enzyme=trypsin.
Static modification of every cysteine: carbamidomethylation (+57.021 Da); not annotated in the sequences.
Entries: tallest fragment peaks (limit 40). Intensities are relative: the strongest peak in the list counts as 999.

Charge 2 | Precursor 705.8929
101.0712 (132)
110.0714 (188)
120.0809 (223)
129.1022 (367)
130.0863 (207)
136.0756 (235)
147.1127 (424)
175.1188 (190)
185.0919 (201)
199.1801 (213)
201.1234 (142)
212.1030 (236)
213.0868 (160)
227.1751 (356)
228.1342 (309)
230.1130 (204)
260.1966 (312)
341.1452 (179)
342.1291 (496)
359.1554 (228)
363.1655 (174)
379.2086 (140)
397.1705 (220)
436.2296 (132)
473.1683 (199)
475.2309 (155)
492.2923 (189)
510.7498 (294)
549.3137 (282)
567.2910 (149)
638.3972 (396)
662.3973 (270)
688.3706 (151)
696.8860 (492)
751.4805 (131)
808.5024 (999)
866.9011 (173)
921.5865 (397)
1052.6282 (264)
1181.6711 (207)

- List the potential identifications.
  QTEMLGLGHAILK
Reliability: firm

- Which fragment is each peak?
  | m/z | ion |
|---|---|
| 101.0712 | a1 |
| 110.0714 | imm. H |
| 129.1022 | y1-18 |
| 130.0863 | y1-17 |
| 147.1127 | y1 |
| 199.1801 | int IL-28 |
| 212.1030 | b2-18 |
| 213.0868 | b2-17 |
| 227.1751 | int IL |
| 228.1342 | int GLG |
| 230.1130 | b2 |
| 260.1966 | y2 |
| 341.1452 | b3-18 |
| 342.1291 | b3-17 |
| 359.1554 | b3 |
| 379.2086 | int LGHA |
| 473.1683 | b4-17 |
| 475.2309 | b9-18(2+) |
| 510.7498 | b10-18(2+) |
| 567.2910 | b11-18(2+) |
| 638.3972 | y6 |
| 696.8860 | parent-18(2+) |
| 751.4805 | y7 |
| 808.5024 | y8 |
| 921.5865 | y9 |
| 1052.6282 | y10 |
| 1181.6711 | y11 |